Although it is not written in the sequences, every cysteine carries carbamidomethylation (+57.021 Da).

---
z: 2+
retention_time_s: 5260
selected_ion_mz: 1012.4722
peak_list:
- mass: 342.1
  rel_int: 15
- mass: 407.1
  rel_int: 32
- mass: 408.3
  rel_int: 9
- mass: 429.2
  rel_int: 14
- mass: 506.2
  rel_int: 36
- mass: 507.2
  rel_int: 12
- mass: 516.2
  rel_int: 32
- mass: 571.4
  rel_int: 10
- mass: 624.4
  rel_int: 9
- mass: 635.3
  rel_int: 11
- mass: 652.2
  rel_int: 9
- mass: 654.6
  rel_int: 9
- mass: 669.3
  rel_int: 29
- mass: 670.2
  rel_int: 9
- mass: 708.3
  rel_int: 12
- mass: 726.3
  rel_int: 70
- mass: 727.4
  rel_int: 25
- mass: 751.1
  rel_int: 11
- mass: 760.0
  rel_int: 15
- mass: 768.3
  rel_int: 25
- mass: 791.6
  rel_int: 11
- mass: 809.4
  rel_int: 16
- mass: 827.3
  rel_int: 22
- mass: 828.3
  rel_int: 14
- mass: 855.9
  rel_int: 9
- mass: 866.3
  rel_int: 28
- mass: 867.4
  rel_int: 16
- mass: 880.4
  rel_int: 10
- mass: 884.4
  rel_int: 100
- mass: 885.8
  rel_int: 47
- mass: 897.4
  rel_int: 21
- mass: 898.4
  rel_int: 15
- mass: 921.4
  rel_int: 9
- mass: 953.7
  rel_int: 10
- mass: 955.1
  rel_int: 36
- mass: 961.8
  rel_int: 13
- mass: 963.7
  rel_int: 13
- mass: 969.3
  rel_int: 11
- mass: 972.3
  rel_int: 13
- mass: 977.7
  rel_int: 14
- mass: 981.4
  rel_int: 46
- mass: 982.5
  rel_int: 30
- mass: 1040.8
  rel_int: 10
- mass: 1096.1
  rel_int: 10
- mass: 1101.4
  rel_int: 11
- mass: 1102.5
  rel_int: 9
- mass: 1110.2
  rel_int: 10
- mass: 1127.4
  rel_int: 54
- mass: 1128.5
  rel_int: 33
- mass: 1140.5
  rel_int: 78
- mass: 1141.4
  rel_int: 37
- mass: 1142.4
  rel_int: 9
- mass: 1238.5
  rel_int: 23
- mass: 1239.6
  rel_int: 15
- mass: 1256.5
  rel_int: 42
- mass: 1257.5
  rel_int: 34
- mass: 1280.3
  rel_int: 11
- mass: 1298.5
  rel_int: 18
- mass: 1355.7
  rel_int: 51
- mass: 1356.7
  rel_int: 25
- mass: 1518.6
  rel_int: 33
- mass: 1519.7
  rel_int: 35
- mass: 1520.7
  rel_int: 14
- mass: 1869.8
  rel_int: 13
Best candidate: DYQVYVEKN[Deamidated]GTPISSWH, secure
Modified residues: deamidation on N9
Elemental formula: C92H130N22O30
Theoretical neutral mass: 2022.9323 Da
Share of listed intensity explained: 75%
Bonds covered: 12 of 16
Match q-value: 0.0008
Protein's organism: Schizosaccharomyces pombe
Measured neutral mass: 2022.930 Da
Ion assignments: y_2 = 342.1, y_3 = 429.2, y_4 = 516.2, y_6 = 726.3, y_7 = 827.3, y_8 = 884.4, y_10 = 1127.4, y_11 = 1256.5, y_12 = 1355.7, y_13 = 1518.6, y_13^2+ = 760.0, y_16^2+ = 955.1, b_3 = 407.1, b_4 = 506.2, b_5 = 669.3, b_6 = 768.3, b_7 = 897.4, b_9 = 1140.5, b_11 = 1298.5, y_6-18 = 708.3, y_8-18 = 866.3, y_11-18 = 1238.5, b_5-17 = 652.2, b_7-17 = 880.4, y_14^2+ or y_7-18 = 809.4, b_3 M+1 = 408.3, b_4 M+1 = 507.2, b_5 M+1 = 670.2, y_6 M+1 = 727.4, y_7 M+1 = 828.3, y_8-18 M+1 = 867.4, b_7 M+1 = 898.4, y_10 M+1 = 1128.5, b_9 M+1 = 1141.4, y_11-18 M+1 = 1239.6, y_11 M+1 = 1257.5, y_12 M+1 = 1356.7, y_13 M+1 = 1519.7

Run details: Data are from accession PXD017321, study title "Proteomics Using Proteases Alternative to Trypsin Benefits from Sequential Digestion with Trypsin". The sample was taken from Schizosaccharomyces pombe OY26. Experimental condition: strain: oy26; material: whole cell lysate; extract: in-gel digest with AspN. Enzyme: Asp-N. Mass spectrometer: LTQ Orbitrap Elite. Fragmentation method: CID. Fragment tolerance: 0.5 m/z.